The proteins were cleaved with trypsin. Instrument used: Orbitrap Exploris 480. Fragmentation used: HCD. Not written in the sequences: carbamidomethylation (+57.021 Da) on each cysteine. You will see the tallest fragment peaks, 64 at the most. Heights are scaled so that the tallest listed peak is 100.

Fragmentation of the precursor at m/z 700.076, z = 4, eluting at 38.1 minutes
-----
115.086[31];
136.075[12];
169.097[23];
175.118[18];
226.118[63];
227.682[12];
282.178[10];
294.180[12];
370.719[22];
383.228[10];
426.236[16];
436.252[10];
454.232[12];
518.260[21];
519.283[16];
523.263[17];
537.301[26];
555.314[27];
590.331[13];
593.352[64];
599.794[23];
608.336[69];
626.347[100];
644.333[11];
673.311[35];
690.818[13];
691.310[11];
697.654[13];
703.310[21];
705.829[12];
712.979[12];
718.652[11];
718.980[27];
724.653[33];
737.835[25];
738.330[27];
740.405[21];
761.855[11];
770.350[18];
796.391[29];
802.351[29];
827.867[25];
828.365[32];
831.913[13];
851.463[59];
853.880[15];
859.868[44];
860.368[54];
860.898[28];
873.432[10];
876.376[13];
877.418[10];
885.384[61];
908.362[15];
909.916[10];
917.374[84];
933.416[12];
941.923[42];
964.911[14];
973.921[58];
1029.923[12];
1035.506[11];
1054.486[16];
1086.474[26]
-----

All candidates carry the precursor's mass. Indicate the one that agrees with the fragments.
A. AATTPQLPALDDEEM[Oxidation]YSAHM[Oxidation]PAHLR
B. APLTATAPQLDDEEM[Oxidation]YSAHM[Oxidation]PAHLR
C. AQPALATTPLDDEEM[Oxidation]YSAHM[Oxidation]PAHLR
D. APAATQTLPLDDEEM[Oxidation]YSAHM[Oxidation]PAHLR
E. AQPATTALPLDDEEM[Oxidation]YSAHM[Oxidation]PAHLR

B, which is APLTATAPQLDDEEM[Oxidation]YSAHM[Oxidation]PAHLR. Matched b and y fragment ions: 12 for A, 19 for B, 12 for C, 13 for D and 12 for E.

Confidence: 0.95
What each peak is:
mz,ion
175.118,y1 +R
593.352,y5
1035.506,y9
518.260,y9^2+
599.794,y10^2+ +Y
673.311,y11^2+ +M[Oxidation]
737.835,y12^2+ +E
802.351,y13^2+ +E
859.868,y14^2+ +D
917.374,y15^2+ +D
973.921,y16^2+ +L
1086.474,y18^2+ +PQ
724.653,y18^3+
169.097,b2 +AP
282.178,b3 +L
383.228,b4 +T
555.314,b6 +AT
626.347,b7 +A
851.463,b9 +PQ
705.829,y12-CH4SO^2+
770.350,y13-CH4SO^2+
827.867,y14-CH4SO^2+
885.384,y15-CH4SO^2+
908.362,y15-H2O^2+
941.923,y16-CH4SO^2+
964.911,y16-H2O^2+
436.252,b5-H2O
537.301,b6-H2O
608.336,b7-H2O
226.118,int(PQ)
454.232,int(PQLD)
136.075,immonium Y
738.330,y12^2+ iso1
828.365,y14-CH4SO^2+ iso1
860.368,y14^2+ iso1